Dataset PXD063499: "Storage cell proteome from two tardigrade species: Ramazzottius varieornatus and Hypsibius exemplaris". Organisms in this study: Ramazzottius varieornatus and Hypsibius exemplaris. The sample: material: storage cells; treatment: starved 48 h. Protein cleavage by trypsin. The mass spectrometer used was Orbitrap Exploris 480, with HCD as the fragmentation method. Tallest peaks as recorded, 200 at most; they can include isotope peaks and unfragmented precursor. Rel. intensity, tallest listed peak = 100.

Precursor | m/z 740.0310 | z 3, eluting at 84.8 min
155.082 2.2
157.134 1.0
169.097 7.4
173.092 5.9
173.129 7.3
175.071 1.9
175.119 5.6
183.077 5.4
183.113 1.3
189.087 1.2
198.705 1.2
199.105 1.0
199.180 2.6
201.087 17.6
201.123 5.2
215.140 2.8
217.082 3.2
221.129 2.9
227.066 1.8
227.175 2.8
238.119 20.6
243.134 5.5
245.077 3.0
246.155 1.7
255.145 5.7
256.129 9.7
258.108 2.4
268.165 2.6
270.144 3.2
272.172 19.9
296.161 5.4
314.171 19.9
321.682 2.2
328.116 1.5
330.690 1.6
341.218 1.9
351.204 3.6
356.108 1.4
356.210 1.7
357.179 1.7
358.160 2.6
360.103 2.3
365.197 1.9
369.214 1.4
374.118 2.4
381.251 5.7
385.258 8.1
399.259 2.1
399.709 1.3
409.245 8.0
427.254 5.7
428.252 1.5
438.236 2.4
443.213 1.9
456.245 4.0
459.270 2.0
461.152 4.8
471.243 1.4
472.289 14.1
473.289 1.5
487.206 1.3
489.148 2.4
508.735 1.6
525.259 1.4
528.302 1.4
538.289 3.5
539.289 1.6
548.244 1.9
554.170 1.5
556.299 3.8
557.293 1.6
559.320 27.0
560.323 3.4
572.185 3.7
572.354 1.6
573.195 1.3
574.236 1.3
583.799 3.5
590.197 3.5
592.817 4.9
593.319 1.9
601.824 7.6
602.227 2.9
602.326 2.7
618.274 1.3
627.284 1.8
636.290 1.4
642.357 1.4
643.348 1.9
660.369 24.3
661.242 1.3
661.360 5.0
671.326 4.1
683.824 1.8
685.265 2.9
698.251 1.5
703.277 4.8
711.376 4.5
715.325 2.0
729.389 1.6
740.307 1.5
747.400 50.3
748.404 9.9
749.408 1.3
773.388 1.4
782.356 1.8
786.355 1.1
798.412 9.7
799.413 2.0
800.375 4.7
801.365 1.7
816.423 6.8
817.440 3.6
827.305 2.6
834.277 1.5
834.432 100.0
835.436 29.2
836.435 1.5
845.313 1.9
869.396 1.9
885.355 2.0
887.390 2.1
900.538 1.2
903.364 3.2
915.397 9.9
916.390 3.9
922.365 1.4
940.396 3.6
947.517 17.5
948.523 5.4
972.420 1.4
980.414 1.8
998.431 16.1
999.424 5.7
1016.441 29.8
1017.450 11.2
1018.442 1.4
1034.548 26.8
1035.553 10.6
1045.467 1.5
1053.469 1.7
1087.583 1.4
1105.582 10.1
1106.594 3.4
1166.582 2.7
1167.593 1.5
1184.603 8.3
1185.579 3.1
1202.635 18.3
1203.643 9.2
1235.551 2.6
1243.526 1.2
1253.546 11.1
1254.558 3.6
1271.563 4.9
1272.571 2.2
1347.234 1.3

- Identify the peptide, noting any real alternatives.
    EALLEDEDTPASISSTSSLPR [near certain, 99%]

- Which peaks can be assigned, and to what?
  {"834.432": "y8", "747.400": "y7", "1016.441": "b9", "835.436": "y8 M+1", "559.320": "y5", "1034.548": "y10", "660.369": "y6", "238.119": "int(PAS-H2O)", "272.172": "y2", "314.171": "b3", "1202.635": "y12", "201.087": "b2", "947.517": "y9", "998.431": "b9-H2O", "472.289": "y4", "1017.450": "b9 M+1", "1253.546": "b12-H2O", "1035.553": "y10 M+1", "1105.582": "y11", "915.397": "b8", "748.404": "y7 M+1", "256.129": "int(PAS)", "1203.643": "y12 M+1", "385.258": "y3", "409.245": "b4-H2O", "601.824": "y12++", "169.097": "int(PA)", "173.129": "int(SI-CO)", "816.423": "y8-H2O", "173.092": "a2", "255.145": "y2-NH3", "427.254": "b4", "175.119": "y1", "243.134": "int(LE)", "948.523": "y9 M+1", "183.077": "b2-H2O", "296.161": "b3-H2O", "201.123": "int(SI)", "592.817": "y12-H2O++", "1271.563": "b12", "461.152": "int(DEDT)", "800.375": "b7", "671.326": "b6", "456.245": "int(PASIS)", "556.299": "b5", "1254.558": "b12-H2O M+1", "538.289": "b5-H2O", "1106.594": "y11 M+1", "560.323": "y5 M+1", "217.082": "int(DT)", "270.144": "int(TPA)", "245.077": "int(ED)", "215.140": "int(LE-CO)", "227.175": "int(LL)", "602.326": "y12++ M+1", "358.160": "int(LED)", "199.180": "int(LL-CO)", "374.118": "int(EDE)", "489.148": "int(EDED)", "360.103": "int(DED)", "1272.571": "b12 M+1", "321.682": "y6-H2O++", "399.259": "a4", "175.071": "int(SS)", "643.348": "y6-NH3", "593.319": "y12-H2O++ M+1", "365.197": "y7-H2O++", "782.356": "b7-H2O", "227.066": "int(ED-H2O)", "357.179": "int(TPAS)", "330.690": "y6++", "729.389": "y7-H2O", "539.289": "b5-H2O M+1", "473.289": "y4 M+1", "836.435": "y8 M+2", "642.357": "y6-H2O", "356.108": "int(EDE-H2O)", "369.214": "int(PASI)", "471.243": "int(LLED)", "528.302": "a5", "1087.583": "y11-H2O", "749.408": "y7 M+2", "487.206": "int(LEDE)", "183.113": "int(SI-H2O)", "189.087": "int(ST)"}